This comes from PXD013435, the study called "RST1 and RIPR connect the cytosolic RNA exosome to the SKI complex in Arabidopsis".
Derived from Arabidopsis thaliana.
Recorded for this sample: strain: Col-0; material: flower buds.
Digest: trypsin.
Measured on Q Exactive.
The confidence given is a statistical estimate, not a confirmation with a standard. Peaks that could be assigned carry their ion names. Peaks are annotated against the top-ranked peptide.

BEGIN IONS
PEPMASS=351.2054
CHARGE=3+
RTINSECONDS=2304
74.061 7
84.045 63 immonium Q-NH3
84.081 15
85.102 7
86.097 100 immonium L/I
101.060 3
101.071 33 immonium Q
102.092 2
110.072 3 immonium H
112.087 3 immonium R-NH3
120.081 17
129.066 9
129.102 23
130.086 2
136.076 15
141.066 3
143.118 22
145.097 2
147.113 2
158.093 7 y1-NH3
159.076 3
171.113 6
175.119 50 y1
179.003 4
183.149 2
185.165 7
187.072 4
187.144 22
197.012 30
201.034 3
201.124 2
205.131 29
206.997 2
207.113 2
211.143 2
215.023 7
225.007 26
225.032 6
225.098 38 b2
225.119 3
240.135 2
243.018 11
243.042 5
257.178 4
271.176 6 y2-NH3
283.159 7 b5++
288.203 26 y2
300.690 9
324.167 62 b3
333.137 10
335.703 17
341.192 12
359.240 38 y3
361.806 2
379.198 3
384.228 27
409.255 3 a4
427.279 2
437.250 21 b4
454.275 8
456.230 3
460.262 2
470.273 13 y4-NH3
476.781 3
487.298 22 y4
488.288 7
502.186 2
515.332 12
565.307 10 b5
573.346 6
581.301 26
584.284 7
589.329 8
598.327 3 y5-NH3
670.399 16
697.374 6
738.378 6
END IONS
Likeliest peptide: SHVIQQAIR - confident, 99%
Modified residues: none | Cleavages seen: 7 of 8 | Measured neutral mass: 1050.594 Da | Stretches of unproven order: S1-H2